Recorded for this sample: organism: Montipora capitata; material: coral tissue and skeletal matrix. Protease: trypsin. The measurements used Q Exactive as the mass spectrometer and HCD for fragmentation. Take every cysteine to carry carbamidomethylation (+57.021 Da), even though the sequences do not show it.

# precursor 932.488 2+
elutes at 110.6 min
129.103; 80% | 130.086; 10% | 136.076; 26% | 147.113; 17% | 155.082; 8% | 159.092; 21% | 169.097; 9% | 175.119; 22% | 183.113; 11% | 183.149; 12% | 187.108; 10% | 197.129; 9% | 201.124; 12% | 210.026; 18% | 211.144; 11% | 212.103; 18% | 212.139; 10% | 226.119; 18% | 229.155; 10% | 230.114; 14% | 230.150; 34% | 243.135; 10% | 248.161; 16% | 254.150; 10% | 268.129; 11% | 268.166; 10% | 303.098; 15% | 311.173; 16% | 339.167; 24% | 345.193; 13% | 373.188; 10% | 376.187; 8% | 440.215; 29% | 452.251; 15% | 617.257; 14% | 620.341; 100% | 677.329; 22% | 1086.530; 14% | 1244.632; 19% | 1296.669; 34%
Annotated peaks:
129.103: y1-18
130.086: y1-17
147.113: y1
169.097: PA internal
183.113: a2
183.149: PL-28 internal
211.144: PL internal
212.103: GAT-18 internal
226.119: PAG internal
230.114: GAT internal
230.150: y2-18
248.161: y2
268.129: b3
268.166: PLG internal
311.173: a4
339.167: b4
373.188: PAGF internal
440.215: b5
452.251: y4
620.341: y6
677.329: PLGFFD internal
1086.530: y10
1244.632: b12
1296.669: y12
Candidate sequences:
1) (-17.03)-QVGATKPLGFFDPAGFTK | 0.99
Mods: cyclisation to pyroglutamate on the N-terminus; Measured neutral mass: 1862.961 Da